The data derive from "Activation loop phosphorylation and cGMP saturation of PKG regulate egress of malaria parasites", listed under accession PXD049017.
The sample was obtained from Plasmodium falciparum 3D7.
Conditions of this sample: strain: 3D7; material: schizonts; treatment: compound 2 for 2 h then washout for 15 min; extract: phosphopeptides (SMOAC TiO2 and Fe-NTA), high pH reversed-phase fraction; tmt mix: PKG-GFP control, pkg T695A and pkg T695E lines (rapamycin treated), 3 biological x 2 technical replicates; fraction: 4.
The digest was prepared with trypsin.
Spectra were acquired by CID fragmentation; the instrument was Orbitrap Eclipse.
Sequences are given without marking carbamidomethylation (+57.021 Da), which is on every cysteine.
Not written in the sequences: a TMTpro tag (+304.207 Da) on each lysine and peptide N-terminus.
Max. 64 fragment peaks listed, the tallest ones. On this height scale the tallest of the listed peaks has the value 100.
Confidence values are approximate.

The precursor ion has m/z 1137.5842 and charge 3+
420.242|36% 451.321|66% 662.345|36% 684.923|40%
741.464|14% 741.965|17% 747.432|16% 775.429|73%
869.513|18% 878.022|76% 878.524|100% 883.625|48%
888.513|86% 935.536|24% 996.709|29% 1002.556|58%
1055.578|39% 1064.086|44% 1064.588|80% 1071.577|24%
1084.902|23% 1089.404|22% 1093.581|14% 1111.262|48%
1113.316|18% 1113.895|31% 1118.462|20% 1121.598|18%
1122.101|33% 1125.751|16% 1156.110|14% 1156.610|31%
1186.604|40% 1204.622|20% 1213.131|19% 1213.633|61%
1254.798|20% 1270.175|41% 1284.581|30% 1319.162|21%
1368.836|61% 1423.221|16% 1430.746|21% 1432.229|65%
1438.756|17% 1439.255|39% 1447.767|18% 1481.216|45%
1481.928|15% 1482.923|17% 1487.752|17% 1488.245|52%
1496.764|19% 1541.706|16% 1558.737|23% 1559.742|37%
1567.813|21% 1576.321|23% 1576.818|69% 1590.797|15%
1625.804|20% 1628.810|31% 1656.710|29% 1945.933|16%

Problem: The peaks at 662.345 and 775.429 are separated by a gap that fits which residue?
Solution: A gap of 113.084 fits leucine or isoleucine (L/I), residue mass 113.084.

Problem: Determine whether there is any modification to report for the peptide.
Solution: Yep: phosphorylation on S7.

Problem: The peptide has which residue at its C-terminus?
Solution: Lysine [K].

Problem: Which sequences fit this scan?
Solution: DQNILNS[+79.9663]DQEDCLINEELKK
Assignment confidence: almost certain, 99%

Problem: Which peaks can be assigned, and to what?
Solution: 451.321 [y1 +K] | 883.625 [y2 +K] | 996.709 [y3 +L] | 1125.751 [y4 +E] | 1254.798 [y5 +E] | 1368.836 [y6 +N] | 684.923 [y6²⁺] | 1481.928 [y7 +I] | 741.464 [y7²⁺] | 878.022 [y9²⁺ +CL] | 935.536 [y10²⁺ +D] | 1064.086 [y12²⁺ +QE] | 1121.598 [y13²⁺ +D] | 1432.229 [y18²⁺] | 420.242 [b1 +D] | 662.345 [b3 +QN] | 775.429 [b4 +I] | 888.513 [b5 +L] | 1002.556 [b6 +N] | 1284.581 [b8 +S[+79.9663]D] | 1656.710 [b11 +QED] | 869.513 [y9-NH3²⁺] | 1055.578 [y12-NH3²⁺] | 1156.110 [y14-H3PO4²⁺] | 1213.131 [y15-H3PO4²⁺] | 1423.221 [y18-H2O²⁺] | 1487.752 [y19-NH3²⁺] | 1071.577 [b7-H3PO4] | 1186.604 [b8-H3PO4] | 1558.737 [b11-H3PO4] | 747.432 [a4] | 741.965 [y7²⁺ iso1] | 878.524 [y9²⁺ iso1] | 1064.588 [y12²⁺ iso1] | 1122.101 [y13²⁺ iso1] | 1156.610 [y14-H3PO4²⁺ iso1] | 1482.923 [y7 iso1] | 1488.245 [y19-NH3²⁺ iso1] | 1559.742 [b11-H3PO4 iso1]

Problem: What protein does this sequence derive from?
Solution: U4/U6.U5 tri-snRNP-associated protein 1, putative (PF3D7_0323700, O97303), residues 172 to 191.